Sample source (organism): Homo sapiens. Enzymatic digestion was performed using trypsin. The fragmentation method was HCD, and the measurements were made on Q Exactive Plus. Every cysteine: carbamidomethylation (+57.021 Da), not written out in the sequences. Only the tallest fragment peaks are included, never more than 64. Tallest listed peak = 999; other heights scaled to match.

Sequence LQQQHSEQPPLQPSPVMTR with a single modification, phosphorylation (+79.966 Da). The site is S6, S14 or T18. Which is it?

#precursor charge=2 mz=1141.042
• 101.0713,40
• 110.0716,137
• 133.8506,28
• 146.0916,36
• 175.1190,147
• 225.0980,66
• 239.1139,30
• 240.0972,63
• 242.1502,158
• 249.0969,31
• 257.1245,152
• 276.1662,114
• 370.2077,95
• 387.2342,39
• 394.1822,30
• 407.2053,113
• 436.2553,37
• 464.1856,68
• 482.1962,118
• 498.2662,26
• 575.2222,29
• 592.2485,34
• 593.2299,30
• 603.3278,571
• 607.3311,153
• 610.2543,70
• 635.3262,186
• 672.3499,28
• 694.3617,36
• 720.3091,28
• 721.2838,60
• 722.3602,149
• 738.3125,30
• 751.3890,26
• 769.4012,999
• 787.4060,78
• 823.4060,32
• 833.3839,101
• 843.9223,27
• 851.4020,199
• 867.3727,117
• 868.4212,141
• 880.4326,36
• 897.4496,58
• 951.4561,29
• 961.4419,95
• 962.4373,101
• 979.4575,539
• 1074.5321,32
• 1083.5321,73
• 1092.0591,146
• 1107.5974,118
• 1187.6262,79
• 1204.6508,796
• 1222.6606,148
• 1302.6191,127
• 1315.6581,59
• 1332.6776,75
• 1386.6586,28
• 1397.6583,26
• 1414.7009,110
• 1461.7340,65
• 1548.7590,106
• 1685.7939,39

Modified at S14: LQQQHSEQPPLQPS[Phospho]PVMTR. y(2) at 276.1662, y(3) at 407.2053 and y(5) at 603.3278 can be matched with the modification on S14, but not with it on T18. Localization to S14 is in line with b(6) at 722.3602, b(7) at 851.4020 and b(8) at 979.4575; localization to S6 is not.

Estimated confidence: 99%
Fragment assignments: 101.0713 imm(Q) | 110.0716 imm(H) | 175.1190 y(1) | 225.0980 internal-HS | 242.1502 b(2) | 257.1245 internal-QQ | 276.1662 y(2) | 370.2077 b(3) | 394.1822 internal-QQH | 407.2053 y(3) | 436.2553 internal-QPPL | 482.1962 internal-QHSE | 498.2662 b(4) | 603.3278 y(5) | 607.3311 a(5) | 635.3262 b(5) | 672.3499 y(6)-H3PO4 | 694.3617 a(6) | 722.3602 b(6) | 769.4012 y(7)-H3PO4 | 823.4060 a(7) | 833.3839 b(7)-H2O | 851.4020 b(7) | 867.3727 y(7) | 897.4496 y(8)-H3PO4 | 951.4561 a(8) | 961.4419 b(8)-H2O | 962.4373 b(8)-NH3 | 979.4575 b(8) | 1092.0591 parent-H3PO4^2+ | 1107.5974 y(10)-H3PO4 | 1204.6508 y(11)-H3PO4 | 1302.6191 y(11) | 1397.6583 b(12)-NH3 | 1414.7009 b(12) | 1461.7340 y(13)-H3PO4 | 1548.7590 y(14)-H3PO4